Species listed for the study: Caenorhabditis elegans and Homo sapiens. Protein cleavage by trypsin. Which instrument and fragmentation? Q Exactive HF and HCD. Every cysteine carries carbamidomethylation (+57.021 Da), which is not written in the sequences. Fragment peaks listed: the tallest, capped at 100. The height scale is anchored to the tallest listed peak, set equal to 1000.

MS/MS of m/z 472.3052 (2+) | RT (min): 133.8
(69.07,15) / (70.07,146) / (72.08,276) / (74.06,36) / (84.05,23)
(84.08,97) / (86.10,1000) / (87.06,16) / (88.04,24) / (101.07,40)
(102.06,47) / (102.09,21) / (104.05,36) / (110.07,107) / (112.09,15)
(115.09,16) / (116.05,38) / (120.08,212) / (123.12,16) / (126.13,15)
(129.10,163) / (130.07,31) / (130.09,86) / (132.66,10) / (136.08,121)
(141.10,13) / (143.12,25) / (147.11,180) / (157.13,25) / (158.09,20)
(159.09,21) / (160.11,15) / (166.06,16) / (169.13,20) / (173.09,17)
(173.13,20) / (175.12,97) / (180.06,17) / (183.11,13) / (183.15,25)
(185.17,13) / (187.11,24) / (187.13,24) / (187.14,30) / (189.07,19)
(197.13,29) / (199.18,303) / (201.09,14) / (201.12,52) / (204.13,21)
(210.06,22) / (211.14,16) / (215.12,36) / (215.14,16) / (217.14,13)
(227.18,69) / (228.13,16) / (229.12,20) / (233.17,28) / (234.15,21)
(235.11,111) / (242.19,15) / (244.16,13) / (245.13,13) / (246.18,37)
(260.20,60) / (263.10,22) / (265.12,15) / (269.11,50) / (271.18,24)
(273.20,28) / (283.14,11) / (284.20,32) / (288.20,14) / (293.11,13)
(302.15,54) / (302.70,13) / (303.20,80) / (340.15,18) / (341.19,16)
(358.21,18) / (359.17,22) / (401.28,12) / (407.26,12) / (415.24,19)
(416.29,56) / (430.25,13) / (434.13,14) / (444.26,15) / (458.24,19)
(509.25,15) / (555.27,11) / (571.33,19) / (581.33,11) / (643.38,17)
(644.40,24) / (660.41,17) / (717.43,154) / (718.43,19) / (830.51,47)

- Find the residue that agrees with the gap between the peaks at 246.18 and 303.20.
  The distance between the peaks is 57.02, which fits the residue mass of glycine (G), 57.02.

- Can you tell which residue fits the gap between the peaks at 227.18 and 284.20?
  Difference 57.02, in line with glycine (G) (residue mass 57.02).

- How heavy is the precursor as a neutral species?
  Take the m/z, subtract 1.00728, multiply what remains by 2, and you get 942.596 Da.

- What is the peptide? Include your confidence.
  LLGMILGVK - 99%

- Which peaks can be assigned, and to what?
  147.11 y1, 246.18 y2, 303.20 y3, 416.29 y4, 660.41 y6, 717.43 y7, 830.51 y8, 227.18 b2, 284.20 b3, 415.24 b4, 129.10 y1-H2O, 130.09 y1-NH3, 643.38 y6-NH3, 199.18 a2, 189.07 int. GM, 217.14 int. MI-CO, 245.13 int. MI, 302.15 int. LGM, 72.08 imm. V, 84.08 imm. K-NH3, 86.10 imm. L/I, 104.05 imm. M

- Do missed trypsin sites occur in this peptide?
  None were missed.

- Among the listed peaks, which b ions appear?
  b2, b3 and b4.

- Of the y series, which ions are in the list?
  y1, y2, y3, y4, y6, y7 and y8.